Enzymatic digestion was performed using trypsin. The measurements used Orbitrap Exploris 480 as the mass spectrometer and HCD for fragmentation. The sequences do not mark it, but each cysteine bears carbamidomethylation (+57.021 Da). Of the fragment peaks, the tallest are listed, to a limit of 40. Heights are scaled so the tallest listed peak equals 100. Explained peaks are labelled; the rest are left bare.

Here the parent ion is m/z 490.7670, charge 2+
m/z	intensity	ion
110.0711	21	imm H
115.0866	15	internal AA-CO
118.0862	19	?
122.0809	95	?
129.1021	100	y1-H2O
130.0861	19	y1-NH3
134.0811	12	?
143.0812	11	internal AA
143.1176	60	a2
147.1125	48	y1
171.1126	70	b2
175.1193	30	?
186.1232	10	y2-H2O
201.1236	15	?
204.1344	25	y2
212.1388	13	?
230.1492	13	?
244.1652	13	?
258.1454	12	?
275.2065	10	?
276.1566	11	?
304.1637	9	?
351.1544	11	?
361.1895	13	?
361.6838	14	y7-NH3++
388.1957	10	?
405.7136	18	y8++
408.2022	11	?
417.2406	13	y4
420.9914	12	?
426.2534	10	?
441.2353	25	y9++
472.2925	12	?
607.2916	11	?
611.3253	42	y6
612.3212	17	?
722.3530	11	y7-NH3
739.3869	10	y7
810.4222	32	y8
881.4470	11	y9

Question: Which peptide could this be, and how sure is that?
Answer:
#1 VAAQGHNVGK - almost certain

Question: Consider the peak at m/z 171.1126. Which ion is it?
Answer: m/z 171.1126 is identified as b2, representing the first 2 residues (VA), charge 1+.

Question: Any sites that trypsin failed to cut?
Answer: None present.

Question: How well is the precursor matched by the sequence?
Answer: Theory gives m/z 490.7672; the error is then -0.5 ppm.

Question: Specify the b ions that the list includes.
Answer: b2.